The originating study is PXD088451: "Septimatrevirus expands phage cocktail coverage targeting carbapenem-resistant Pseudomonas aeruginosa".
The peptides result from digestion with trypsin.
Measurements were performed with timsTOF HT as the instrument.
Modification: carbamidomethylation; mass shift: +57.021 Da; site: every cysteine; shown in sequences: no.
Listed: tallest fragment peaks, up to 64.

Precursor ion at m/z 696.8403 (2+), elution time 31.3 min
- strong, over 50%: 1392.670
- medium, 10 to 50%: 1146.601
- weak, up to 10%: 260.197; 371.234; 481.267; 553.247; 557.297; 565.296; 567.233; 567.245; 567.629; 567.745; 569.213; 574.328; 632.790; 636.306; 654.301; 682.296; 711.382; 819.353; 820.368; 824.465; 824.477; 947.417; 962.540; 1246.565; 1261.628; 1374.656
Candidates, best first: {"MDGQHLHQGELK": "99%"}
Modified residues: none | Elemental formula: C58H93N19O19S | Precursor mass error: +3.2 ppm | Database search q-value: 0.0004 | Observed mass: 1391.666 Da | Residues the ladder does not order: G3-Q4, G9-E10
Assignments: [(260.20, "y2"), (574.33, "y5"), (711.38, "y6"), (824.47, "y7"), (481.27, "y8++"), (1146.60, "y10"), (1261.63, "y11"), (569.21, "b5"), (682.30, "b6"), (819.35, "b7"), (947.42, "b8"), (567.25, "b10++"), (1246.57, "b11"), (371.23, "y3-H2O"), (557.30, "y5-NH3"), (565.30, "y10-NH3++"), (654.30, "a6"), (1392.67, "prec"), (567.75, "b10++ M+1")]